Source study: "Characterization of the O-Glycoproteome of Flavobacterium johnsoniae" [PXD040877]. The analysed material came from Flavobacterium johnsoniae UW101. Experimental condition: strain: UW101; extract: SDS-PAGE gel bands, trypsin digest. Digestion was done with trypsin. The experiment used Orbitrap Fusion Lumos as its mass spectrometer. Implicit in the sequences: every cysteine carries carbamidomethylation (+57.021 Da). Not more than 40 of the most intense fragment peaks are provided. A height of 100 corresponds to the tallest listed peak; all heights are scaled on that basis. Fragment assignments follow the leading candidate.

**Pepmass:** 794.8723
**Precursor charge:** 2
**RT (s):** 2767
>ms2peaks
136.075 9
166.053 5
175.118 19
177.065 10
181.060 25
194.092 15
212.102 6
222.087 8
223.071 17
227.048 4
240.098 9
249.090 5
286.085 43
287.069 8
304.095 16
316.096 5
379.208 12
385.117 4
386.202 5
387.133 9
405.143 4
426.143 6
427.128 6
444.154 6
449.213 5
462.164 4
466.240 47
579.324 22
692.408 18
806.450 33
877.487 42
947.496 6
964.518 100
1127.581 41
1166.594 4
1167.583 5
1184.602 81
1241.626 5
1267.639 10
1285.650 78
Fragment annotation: 175.118 -> y1 +R, 379.208 -> y3 +GF, 466.240 -> y4 +S, 579.324 -> y5 +I, 692.408 -> y6 +L, 806.450 -> y7 +N, 877.487 -> y8 +A, 964.518 -> y9 +S, 1127.581 -> y10 +Y, 1184.602 -> y11 +G, 1285.650 -> y12 +T, 304.095 -> b2 +[Acetyl]-NM[Oxidation], 405.143 -> b3 +T, 462.164 -> b4 +G, 449.213 -> y4-NH3, 947.496 -> y9-NH3, 1166.594 -> y11-H2O, 1167.583 -> y11-NH3, 1267.639 -> y12-H2O, 240.098 -> b2-CH4SO, 286.085 -> b2-H2O, 287.069 -> b2-NH3, 387.133 -> b3-H2O, 444.154 -> b4-H2O, 249.090 -> int(M[Oxidation]T), 386.202 -> int(SANL), 136.075 -> imm Y
Best match: [Acetyl]-NM[Oxidation]TGYSANLISGFR, highly likely, 85%
Modified residues: acetylation on the N-terminus and oxidation on M2; Calculated monoisotopic mass: 1587.7351 Da; Mass error: -3.2 ppm; Matched intensity: 85%; Cleavages seen: 11 of 13; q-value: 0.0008; Protein: SusC-like TonB-dependent receptor (Fjoh_0403, A5FMY7); Location: 430-443; Order not fixed by the main ion series: N1-M2, G12-F13